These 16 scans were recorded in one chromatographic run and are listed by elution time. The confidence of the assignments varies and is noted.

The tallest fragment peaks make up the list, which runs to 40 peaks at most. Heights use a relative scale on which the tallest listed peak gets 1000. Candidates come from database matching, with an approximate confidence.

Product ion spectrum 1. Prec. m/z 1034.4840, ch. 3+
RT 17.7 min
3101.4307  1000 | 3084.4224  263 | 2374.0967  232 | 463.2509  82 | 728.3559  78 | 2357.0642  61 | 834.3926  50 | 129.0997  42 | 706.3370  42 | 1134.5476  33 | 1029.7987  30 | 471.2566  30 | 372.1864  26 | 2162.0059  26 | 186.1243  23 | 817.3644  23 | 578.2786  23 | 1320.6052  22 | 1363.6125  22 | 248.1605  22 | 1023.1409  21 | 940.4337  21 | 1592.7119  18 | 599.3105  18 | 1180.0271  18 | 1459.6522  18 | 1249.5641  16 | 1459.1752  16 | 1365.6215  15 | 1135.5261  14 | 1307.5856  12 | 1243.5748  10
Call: GKGEVQEPNQANKETQNNSN(deam)VQQDSQTK
Match confidence: 0.50
Other possibilities: GKGEVQEPNQANKETQNN(deam)SNVQQDSQTK [0.45]
Measured neutral mass: 3100.430 Da
Marked peaks (top candidate): 186.1243 b2 | 248.1605 y2 | 372.1864 b4 | 463.2509 y4 | 471.2566 b5 | 578.2786 y5 | 599.3105 b6 | 706.3370 y6 | 728.3559 b7 | 817.3644 y7-NH3 | 834.3926 y7 | 1134.5476 b21(2+) | 1135.5261 y10 | 1243.5748 y22-NH3(2+) | 1249.5641 y11 | 1307.5856 y23-NH3(2+) | 1363.6125 y12 | 1365.6215 y24(2+) | 1592.7119 y14 | 2357.0642 y21-NH3 | 2374.0967 y21 | 3101.4307 precursor

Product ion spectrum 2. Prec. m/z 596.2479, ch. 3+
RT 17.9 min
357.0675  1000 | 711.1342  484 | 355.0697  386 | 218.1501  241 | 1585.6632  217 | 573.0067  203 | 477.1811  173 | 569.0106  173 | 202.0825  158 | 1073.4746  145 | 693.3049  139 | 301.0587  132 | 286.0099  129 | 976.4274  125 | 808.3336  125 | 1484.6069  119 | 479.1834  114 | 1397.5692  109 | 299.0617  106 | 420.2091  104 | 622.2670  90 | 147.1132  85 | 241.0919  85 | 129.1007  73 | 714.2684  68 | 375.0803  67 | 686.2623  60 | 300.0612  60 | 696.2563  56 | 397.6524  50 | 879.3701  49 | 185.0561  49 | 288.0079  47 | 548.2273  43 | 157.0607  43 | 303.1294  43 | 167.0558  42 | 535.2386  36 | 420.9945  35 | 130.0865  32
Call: none found
Measured neutral mass: 1785.722 Da

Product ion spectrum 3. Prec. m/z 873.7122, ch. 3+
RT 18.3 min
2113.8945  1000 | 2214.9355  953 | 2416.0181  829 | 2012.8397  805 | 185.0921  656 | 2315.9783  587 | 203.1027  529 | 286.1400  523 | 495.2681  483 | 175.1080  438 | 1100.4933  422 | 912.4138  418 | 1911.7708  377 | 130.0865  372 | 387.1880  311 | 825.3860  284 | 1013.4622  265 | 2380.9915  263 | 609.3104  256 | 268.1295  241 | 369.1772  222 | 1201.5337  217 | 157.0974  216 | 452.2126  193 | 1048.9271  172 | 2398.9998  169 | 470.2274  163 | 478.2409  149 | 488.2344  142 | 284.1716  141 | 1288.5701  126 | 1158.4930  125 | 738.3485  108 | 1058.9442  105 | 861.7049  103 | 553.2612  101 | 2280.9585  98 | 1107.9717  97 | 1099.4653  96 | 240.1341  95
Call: TTTTTTTTNDAEASTSTSSENPNHK with a sodium ion in place of a proton (+21.982 Da); the site is not settled
Match confidence: 0.90
Other possibilities: none
Measured neutral mass: 2618.115 Da
Marked peaks: 130.0865 y1-NH3 | 175.1080 a2 | 185.0921 b2-H2O | 203.1027 b2 | 284.1716 y2 | 286.1400 b3-H2O | 387.1880 b4-H2O | 478.2409 y4-NH3 | 488.2344 b5-H2O | 495.2681 y4 | 609.3104 y5 | 738.3485 y6 | 825.3860 y7 | 912.4138 y8 | 1013.4622 y9 | 1048.9271 y20-NH3(2+) | 1099.4653 y21-NH3(2+) | 1100.4933 y10 | 1107.9717 y21(2+) | 1158.4930 y22(2+) | 1201.5337 y11 | 1288.5701 y12 | 1911.7708 y18 | 2012.8397 y19 | 2113.8945 y20 | 2214.9355 y21 | 2315.9783 y22 | 2398.9998 y23-H2O

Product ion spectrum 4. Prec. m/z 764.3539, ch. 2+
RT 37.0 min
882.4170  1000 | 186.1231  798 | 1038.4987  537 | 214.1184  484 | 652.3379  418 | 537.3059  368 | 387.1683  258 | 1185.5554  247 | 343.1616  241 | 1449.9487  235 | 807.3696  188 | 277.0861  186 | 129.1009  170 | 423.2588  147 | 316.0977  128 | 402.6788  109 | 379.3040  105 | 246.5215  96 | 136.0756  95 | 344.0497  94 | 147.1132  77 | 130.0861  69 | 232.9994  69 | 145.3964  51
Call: NVEM(ox)GVTEN(deam)NYIK
Match confidence: 0.70
Other possibilities: NVEM(ox)GVTENN(deam)YIK [0.30]
Measured neutral mass: 1526.693 Da
Marked peaks (top candidate): 129.1009 y1-H2O | 130.0861 y1-NH3 | 136.0756 Imm-Y | 147.1132 y1 | 186.1231 a2 | 214.1184 b2 | 277.0861 int EM(ox) | 343.1616 b3 | 423.2588 y3 | 537.3059 y4 | 652.3379 y5 | 882.4170 y7 | 1038.4987 y9 | 1185.5554 y10

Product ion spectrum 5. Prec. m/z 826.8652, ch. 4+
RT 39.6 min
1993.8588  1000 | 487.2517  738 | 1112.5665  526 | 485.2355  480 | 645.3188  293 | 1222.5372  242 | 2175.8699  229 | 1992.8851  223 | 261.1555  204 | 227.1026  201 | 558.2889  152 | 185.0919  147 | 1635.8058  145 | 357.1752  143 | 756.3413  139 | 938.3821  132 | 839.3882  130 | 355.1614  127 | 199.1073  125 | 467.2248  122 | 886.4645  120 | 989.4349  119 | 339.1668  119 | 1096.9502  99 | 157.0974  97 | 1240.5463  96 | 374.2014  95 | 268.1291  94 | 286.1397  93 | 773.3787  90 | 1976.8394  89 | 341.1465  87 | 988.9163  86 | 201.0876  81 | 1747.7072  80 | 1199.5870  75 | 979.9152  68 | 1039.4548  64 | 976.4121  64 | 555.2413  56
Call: SPTAQPEQAENSAPTAEQTESPELQSAPENK, carrying a calcium ion in place of two protons (+37.947 Da) at an undetermined site
Match confidence: 0.90
Other possibilities: none
Measured neutral mass: 3303.432 Da
Marked peaks: 157.0974 a2 | 185.0919 b2 | 199.1073 int PT | 201.0876 int AE | 227.1026 int PE | 261.1555 y2 | 268.1291 b3-H2O | 286.1397 b3 | 339.1668 b4-H2O | 341.1465 int PEN | 355.1614 int QPE | 357.1752 b4 | 467.2248 b5-H2O | 485.2355 b5 | 487.2517 y4 | 555.2413 int PEQAE | 558.2889 y5 | 645.3188 y6 | 773.3787 y7 | 839.3882 b8 | 886.4645 y8 | 988.9163 y18-NH3(2+) | 1112.5665 y10 | 1199.5870 y11 | 1222.5372 b12-H2O | 1240.5463 b12 | 1747.7072 b17 | 1993.8588 y18 | 2175.8699 b21-NH3

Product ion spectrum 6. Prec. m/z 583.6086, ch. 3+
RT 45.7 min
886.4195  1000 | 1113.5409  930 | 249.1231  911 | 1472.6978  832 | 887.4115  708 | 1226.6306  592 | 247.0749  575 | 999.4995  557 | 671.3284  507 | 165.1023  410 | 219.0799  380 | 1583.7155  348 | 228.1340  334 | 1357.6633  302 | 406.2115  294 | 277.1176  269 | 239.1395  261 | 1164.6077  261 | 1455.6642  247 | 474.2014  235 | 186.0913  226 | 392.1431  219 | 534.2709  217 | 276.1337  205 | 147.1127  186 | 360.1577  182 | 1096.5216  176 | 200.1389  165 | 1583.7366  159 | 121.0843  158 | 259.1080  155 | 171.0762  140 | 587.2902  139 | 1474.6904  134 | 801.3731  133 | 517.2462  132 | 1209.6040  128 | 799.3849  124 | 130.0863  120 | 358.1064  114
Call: FQ(deam)DMLNISQHQC(cam)VK
Match confidence: 0.85
Other possibilities: another sequence or form [0.15]
Modifications: deamidation on Q2 and carbamidomethylation on C12; Elemental formula: C74H117N21O24S2; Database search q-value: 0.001; Measured neutral mass: 1747.804 Da
Marked peaks: 130.0863 y1-NH3 | 147.1127 y1 | 200.1389 int LN-CO | 219.0799 int DM-CO | 228.1340 int LN | 247.0749 int DM | 249.1231 a2 | 259.1080 b2-H2O | 277.1176 b2 | 360.1577 int DML | 392.1431 b3 | 406.2115 y3 | 474.2014 int DMLN | 517.2462 y4-NH3 | 534.2709 y4 | 671.3284 y5 | 799.3849 y6 | 801.3731 y13(2+) | 886.4195 y7 | 999.4995 y8 | 1096.5216 y9-NH3 | 1113.5409 y9 | 1209.6040 y10-NH3 | 1226.6306 y10 | 1357.6633 y11 | 1455.6642 y12-NH3 | 1472.6978 y12 | 1583.7366 y13-H2O

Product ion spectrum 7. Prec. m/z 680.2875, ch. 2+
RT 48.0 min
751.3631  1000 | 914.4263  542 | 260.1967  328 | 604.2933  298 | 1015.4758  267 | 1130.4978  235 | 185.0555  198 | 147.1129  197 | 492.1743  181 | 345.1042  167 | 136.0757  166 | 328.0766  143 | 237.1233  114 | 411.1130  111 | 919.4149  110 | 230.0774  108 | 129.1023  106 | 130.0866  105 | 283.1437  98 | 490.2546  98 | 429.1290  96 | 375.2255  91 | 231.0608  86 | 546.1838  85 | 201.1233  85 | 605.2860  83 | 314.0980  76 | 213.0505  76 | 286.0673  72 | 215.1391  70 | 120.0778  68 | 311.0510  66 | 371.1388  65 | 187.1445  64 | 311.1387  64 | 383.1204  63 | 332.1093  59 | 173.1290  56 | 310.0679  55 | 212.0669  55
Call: NN(deam)DTYFNDDIK
Match confidence: 0.55
Other possibilities: N(deam)NDTYFNDDIK [0.40]
Measured neutral mass: 1358.560 Da
Marked peaks (top candidate): 129.1023 y1-H2O | 130.0866 y1-NH3 | 136.0757 Imm-Y | 147.1129 y1 | 212.0669 b2-H2O | 213.0505 b2-NH3 | 230.0774 b2 | 231.0608 int N(deam)D | 260.1967 y2 | 283.1437 int YF-CO | 311.1387 int YF | 314.0980 int N(deam)DT-H2O | 328.0766 b3-NH3 | 332.1093 int N(deam)DT | 345.1042 b3 | 375.2255 y3 | 429.1290 b4-NH3 | 490.2546 y4 | 492.1743 int FNDD | 604.2933 y5 | 751.3631 y6 | 914.4263 y7 | 1015.4758 y8 | 1130.4978 y9

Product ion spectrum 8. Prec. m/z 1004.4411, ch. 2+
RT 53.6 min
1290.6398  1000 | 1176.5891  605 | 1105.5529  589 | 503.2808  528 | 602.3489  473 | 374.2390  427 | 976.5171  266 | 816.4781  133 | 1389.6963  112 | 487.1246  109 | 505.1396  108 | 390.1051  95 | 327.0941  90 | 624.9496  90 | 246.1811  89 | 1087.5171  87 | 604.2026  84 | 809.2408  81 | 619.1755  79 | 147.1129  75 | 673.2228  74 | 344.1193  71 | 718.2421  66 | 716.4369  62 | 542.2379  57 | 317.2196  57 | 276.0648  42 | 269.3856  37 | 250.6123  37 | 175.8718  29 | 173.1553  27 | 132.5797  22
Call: NN(deam)GGC(cam)DVNAEC(cam)TIVEGAVK
Match confidence: 0.85
Other possibilities: N(deam)NGGC(cam)DVNAEC(cam)TIVEGAVK [0.10]
Modifications: deamidation on N2, carbamidomethylation on C5 and carbamidomethylation on C11; Elemental formula: C79H130N24O33S2; Measured neutral mass: 2006.868 Da
Marked peaks (top candidate): 147.1129 y1 | 246.1811 y2 | 276.0648 int C(cam)D | 317.2196 y3 | 327.0941 b4-NH3 | 344.1193 b4 | 374.2390 y4 | 390.1051 int N(deam)GGC(cam) | 487.1246 b5-NH3 | 503.2808 y5 | 602.3489 y6 | 619.1755 b6 | 718.2421 b7 | 816.4781 y8 | 976.5171 y9 | 1105.5529 y10 | 1176.5891 y11 | 1290.6398 y12 | 1389.6963 y13

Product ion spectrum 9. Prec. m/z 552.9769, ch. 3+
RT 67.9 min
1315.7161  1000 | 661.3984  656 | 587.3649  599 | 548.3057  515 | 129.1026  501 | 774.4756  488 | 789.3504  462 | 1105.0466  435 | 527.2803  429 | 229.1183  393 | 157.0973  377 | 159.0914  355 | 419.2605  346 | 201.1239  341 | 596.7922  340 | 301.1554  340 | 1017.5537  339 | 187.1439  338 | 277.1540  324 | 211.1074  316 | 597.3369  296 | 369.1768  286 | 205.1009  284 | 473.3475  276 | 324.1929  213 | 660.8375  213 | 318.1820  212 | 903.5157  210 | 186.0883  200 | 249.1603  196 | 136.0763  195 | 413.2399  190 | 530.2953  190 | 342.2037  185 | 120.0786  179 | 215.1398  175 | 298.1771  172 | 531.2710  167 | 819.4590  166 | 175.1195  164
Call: (+26)-TTIANINELIEGSKK
Match confidence: 0.90
Other possibilities: none
Modifications: an acetaldehyde adduct on the N-terminus; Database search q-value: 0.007; Measured neutral mass: 1655.909 Da
Marked peaks: 129.1026 y1-H2O | 186.0883 int AN | 187.1439 int TI-CO | 201.1239 a2 | 211.1074 b2-H2O | 215.1398 int TI | 229.1183 b2 | 324.1929 b3-H2O | 342.2037 b3 | 413.2399 b4 | 419.2605 y4 | 527.2803 b5 | 530.2953 y5-H2O | 531.2710 y5-NH3 | 548.3057 y5 | 661.3984 y6 | 774.4756 y7 | 903.5157 y8 | 1017.5537 y9 | 1315.7161 y12

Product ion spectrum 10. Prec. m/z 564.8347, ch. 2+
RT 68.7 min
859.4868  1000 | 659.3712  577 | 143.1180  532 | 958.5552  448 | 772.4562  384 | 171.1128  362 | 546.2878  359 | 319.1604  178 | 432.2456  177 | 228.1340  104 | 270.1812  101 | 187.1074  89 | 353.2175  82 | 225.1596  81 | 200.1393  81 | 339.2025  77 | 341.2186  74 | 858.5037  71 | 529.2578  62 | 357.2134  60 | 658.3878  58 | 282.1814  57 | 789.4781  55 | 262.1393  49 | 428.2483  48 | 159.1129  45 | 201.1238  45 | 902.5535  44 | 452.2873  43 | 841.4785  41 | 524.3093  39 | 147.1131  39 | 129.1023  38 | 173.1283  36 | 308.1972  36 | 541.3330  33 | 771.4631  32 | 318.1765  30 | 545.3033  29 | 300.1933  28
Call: GIVSLLNLGN(deam)K
Match confidence: 0.99
Other possibilities: none
Modifications: deamidation on N10; Elemental formula: C50H89N13O16; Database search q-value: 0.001; Measured neutral mass: 1127.655 Da
Marked peaks: 129.1023 y1-H2O | 143.1180 a2 | 147.1131 y1 | 159.1129 int VS-CO | 171.1128 b2 | 173.1283 int SL-CO | 187.1074 int VS | 200.1393 int LN-CO | 201.1238 int SL | 228.1340 int LN | 262.1393 y2 | 270.1812 b3 | 282.1814 int IVS-H2O | 300.1933 int IVS | 319.1604 y3 | 339.2025 b4-H2O | 341.2186 int LLN | 357.2134 b4 | 428.2483 int SLLN | 432.2456 y4 | 452.2873 b5-H2O | 529.2578 y5-NH3 | 546.2878 y5 | 659.3712 y6 | 772.4562 y7 | 841.4785 y8-H2O | 859.4868 y8 | 958.5552 y9

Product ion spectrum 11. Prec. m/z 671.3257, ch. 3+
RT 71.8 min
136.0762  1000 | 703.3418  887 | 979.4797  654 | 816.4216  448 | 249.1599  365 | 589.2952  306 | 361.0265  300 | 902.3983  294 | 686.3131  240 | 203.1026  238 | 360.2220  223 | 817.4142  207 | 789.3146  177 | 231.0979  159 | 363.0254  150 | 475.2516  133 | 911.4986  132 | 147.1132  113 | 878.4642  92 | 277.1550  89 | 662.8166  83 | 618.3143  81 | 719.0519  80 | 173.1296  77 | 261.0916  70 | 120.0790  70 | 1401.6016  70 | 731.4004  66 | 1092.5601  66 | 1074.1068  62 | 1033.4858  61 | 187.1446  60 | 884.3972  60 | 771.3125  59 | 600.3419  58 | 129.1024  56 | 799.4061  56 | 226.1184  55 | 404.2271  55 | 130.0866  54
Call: TEGTAMESLLYLNNN(deam)NVK
Match confidence: 0.90
Other possibilities: TEGTAMESLLYLNNNN(deam)VK [0.05]
Modifications: deamidation on N15; Elemental formula: C85H138N22O32S; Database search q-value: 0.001; Measured neutral mass: 2010.955 Da
Marked peaks (top candidate): 129.1024 y1-H2O | 130.0866 y1-NH3 | 136.0762 Imm-Y | 147.1132 y1 | 203.1026 a2 | 231.0979 b2 | 249.1599 int LY-CO | 261.0916 int ME | 277.1550 int LY | 360.2220 y3 | 475.2516 y4 | 589.2952 y5 | 686.3131 y6-NH3 | 703.3418 y6 | 789.3146 b8-H2O | 799.4061 y7-NH3 | 816.4216 y7 | 902.3983 b9-H2O | 979.4797 y8 | 1033.4858 b10 | 1092.5601 y9

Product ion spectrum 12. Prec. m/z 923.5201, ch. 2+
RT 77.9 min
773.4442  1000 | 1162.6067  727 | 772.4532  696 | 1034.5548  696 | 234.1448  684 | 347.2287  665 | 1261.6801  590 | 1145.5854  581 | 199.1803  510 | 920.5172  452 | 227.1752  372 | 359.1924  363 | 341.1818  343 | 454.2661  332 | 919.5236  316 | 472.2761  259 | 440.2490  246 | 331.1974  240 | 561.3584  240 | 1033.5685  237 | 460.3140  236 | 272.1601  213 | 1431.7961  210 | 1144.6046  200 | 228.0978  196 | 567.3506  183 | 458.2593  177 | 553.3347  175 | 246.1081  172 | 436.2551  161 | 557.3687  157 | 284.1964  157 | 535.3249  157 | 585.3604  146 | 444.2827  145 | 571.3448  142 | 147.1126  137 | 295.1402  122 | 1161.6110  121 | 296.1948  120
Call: LLSTGLVQN(deam)FPNTIISK
Match confidence: 0.65
Other possibilities: LLSTGLVQNFPN(deam)TIISK [0.25]
Measured neutral mass: 1845.026 Da
Marked peaks (top candidate): 147.1126 y1 | 199.1803 a2 | 227.1752 b2 | 228.0978 int STG-H2O | 234.1448 y2 | 246.1081 int STG | 272.1601 int TGL | 296.1948 b3-H2O | 347.2287 y3 | 359.1924 int LSTG | 444.2827 a5 | 454.2661 b5-H2O | 460.3140 y4 | 472.2761 b5 | 557.3687 a6 | 561.3584 y5 | 567.3506 b6-H2O | 585.3604 b6 | 772.4532 y7 | 919.5236 y8 | 1034.5548 y9 | 1144.6046 y10-H2O | 1145.5854 y10-NH3 | 1162.6067 y10 | 1261.6801 y11

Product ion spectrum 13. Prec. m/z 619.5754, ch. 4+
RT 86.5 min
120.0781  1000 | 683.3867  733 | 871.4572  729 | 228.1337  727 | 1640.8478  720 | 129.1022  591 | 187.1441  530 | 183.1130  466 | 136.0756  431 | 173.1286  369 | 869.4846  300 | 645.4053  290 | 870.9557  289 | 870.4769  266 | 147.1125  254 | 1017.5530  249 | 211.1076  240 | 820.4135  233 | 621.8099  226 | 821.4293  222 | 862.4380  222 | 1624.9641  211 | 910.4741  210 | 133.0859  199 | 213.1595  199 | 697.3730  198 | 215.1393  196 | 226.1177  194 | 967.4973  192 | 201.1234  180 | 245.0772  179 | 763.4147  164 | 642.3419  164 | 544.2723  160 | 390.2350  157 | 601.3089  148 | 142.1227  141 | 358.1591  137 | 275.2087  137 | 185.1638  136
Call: LNSLNNPHN(deam)VLQNFSVFFNKK
Match confidence: 0.35
Other possibilities: LNSLNNPHNVLQN(deam)FSVFFNKK [0.15]; LNSLNNPHNVLQNFSVFFN(deam)KK [0.10]; LNSLNNPHNVLQ(deam)NFSVFFNKK [0.10]; another sequence or form [0.30]
Measured neutral mass: 2474.272 Da
Marked peaks (top candidate): 120.0781 Imm-F | 129.1022 y1-H2O | 147.1125 y1 | 211.1076 b2-NH3 | 228.1337 b2 | 275.2087 y2 | 683.3867 y5 | 869.4846 y7 | 910.4741 y15(2+) | 967.4973 y16(2+)

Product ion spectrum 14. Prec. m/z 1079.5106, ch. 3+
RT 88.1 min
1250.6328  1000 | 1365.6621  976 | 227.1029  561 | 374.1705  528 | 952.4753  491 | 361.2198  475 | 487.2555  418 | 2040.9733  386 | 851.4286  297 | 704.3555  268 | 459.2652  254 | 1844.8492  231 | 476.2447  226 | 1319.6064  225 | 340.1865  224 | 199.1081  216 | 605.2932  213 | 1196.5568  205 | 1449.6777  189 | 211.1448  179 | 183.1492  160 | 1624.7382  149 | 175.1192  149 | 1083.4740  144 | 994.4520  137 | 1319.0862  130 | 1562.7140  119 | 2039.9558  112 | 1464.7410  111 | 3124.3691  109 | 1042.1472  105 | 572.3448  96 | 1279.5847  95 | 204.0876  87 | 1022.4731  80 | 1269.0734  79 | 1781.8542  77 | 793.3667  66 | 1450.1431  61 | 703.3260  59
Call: IPEFLTDENHPVGYC(cam)VN(deam)GIQTFVEDSVR
Match confidence: 0.99
Other possibilities: none
Modifications: carbamidomethylation on C15 and deamidation on N17; Elemental formula: C143H214N36O48S; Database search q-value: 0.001; Measured neutral mass: 3235.510 Da
Marked peaks: 175.1192 y1 | 183.1492 a2 | 199.1081 int PE-CO | 211.1448 b2 | 227.1029 int PE | 340.1865 b3 | 361.2198 y3 | 374.1705 int PEF | 476.2447 y4 | 487.2555 b4 | 605.2932 y5 | 703.3260 int PEFLTD | 704.3555 y6 | 851.4286 y7 | 952.4753 y8 | 1022.4731 b18(2+) | 1196.5568 b10 | 1250.6328 y11 | 1319.0862 y23(2+) | 1365.6621 y12 | 1449.6777 b13 | 1464.7410 y13 | 1624.7382 y14 | 1844.8492 y16 | 2040.9733 y18

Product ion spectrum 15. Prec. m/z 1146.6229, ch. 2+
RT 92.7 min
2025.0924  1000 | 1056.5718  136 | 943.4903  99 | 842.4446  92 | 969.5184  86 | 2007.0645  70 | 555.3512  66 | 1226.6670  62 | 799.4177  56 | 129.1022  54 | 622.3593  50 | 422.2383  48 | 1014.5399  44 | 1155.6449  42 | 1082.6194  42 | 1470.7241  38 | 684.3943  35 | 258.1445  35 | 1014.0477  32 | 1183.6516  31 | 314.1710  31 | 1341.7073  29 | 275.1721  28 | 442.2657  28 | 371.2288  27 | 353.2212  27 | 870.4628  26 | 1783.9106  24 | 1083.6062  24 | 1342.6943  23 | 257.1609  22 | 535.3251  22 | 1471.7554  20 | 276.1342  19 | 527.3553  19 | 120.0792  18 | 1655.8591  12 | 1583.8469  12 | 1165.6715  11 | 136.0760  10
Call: KLEALEDAVLTGYSLFHKEK picked at isotope +1
Match confidence: 0.90
Other possibilities: none
Modifications: none; Elemental formula: C105H167N25O32; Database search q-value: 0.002; Measured neutral mass: 2291.231 Da (M+1 peak)
Marked peaks: 120.0792 Imm-F | 129.1022 y1-H2O | 136.0760 Imm-Y | 258.1445 y2-H2O | 353.2212 b3-H2O | 371.2288 b3 | 442.2657 b4 | 527.3553 a5 | 555.3512 b5 | 684.3943 b6 | 799.4177 b7 | 870.4628 b8 | 969.5184 b9 | 1082.6194 b10 | 1183.6516 b11

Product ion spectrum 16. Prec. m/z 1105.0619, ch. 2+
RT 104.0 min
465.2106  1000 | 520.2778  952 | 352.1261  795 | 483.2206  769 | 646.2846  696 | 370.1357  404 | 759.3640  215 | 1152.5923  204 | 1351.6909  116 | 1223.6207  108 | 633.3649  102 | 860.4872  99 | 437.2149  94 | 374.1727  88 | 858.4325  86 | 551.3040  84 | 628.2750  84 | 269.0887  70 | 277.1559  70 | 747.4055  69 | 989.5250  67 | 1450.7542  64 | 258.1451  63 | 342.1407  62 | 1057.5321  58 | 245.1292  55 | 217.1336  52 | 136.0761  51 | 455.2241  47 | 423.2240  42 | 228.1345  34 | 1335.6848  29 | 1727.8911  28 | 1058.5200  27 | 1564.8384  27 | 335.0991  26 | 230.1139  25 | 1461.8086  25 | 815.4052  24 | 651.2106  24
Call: N(-nh3)NGTLYLVQAYELNLPFEK
Match confidence: 0.35
Other possibilities: NN(-nh3)GTLYLVQAYELNLPFEK [0.35]; another sequence or form [0.30]
Measured neutral mass: 2208.109 Da
Marked peaks (top candidate): 136.0761 Imm-Y | 217.1336 int PF-CO | 228.1345 int VQ | 245.1292 int PF | 258.1451 y2-H2O | 269.0887 b3 | 277.1559 int LY | 342.1407 a4 | 352.1261 b4-H2O | 370.1357 b4 | 374.1727 int PFE | 423.2240 y3 | 455.2241 a5 | 465.2106 b5-H2O | 483.2206 b5 | 520.2778 y4 | 628.2750 b6-H2O | 633.3649 y5 | 646.2846 b6 | 747.4055 y6 | 759.3640 b7 | 858.4325 b8 | 860.4872 y7 | 989.5250 y8 | 1057.5321 b10 | 1152.5923 y9 | 1223.6207 y10 | 1351.6909 y11 | 1450.7542 y12

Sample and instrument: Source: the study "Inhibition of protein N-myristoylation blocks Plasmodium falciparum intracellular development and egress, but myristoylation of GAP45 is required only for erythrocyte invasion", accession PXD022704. Organism of origin: Plasmodium falciparum 3D7. The study tests how inhibiting N-myristoyltransferase with IMP-1002 during schizogony affects protein myristoylation in synchronized blood-stage Plasmodium falciparum. Parasites were metabolically labelled with the myristic acid analogue YnMyr for 11 hours (34 to 45 hours post-invasion) in the presence of IMP-1002 or DMSO. Labelled proteins were click-tagged, enriched on neutravidin and quantified label-free, with 3 biological replicates each injected 3 times. Saponin-lysed parasites; YnMyr-labelled proteins clicked to AzTB biotin, neutravidin-enriched, reduced, alkylated, on-bead trypsin digested, StageTip desalted; nanoLC C18 50 cm, Q Exactive DDA HCD, label-free quantification. The sample: strain: 3D7; material: schizont-stage parasites (saponin-lysed infected erythrocytes); treatment: vehicle (DMSO); time: 11 hours labelling, 34 to 45 hours post-invasion; medium: RPMI 1640 with Albumax II; extract: YnMyr-labelled proteins, neutravidin enriched. Proteolysis: trypsin. Acquired on Q Exactive.